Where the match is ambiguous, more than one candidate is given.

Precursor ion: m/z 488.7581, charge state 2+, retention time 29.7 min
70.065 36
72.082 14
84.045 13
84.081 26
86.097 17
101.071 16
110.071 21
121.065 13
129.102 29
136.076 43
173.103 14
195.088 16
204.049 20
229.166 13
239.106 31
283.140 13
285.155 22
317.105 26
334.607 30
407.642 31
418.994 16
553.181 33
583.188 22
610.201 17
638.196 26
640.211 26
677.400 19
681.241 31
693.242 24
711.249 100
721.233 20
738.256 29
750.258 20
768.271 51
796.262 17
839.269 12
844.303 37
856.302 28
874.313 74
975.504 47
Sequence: SPDPAKKSF [60%]
Interpreted peaks:
70.065 36 immonium P
72.082 14 none
84.045 13 none
84.081 26 immonium K-NH3
86.097 17 none
101.071 16 none
110.071 21 none
121.065 13 none
129.102 29 none
136.076 43 none
173.103 14 none
195.088 16 none
204.049 20 none
229.166 13 none
239.106 31 none
283.140 13 none
285.155 22 none
317.105 26 none
334.607 30 none
407.642 31 none
418.994 16 none
553.181 33 none
583.188 22 none
610.201 17 none
638.196 26 none
640.211 26 none
677.400 19 y6
681.241 31 none
693.242 24 none
711.249 100 none
721.233 20 none
738.256 29 none
750.258 20 none
768.271 51 none
796.262 17 none
839.269 12 none
844.303 37 none
856.302 28 none
874.313 74 none
975.504 47 none

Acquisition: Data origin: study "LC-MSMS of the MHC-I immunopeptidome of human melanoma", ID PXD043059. Sample source (organism): Homo sapiens. Experimental condition: extract: MHC class I immunoprecipitated peptides. No protease was used to prepare these peptides. Which instrument? orbitrap.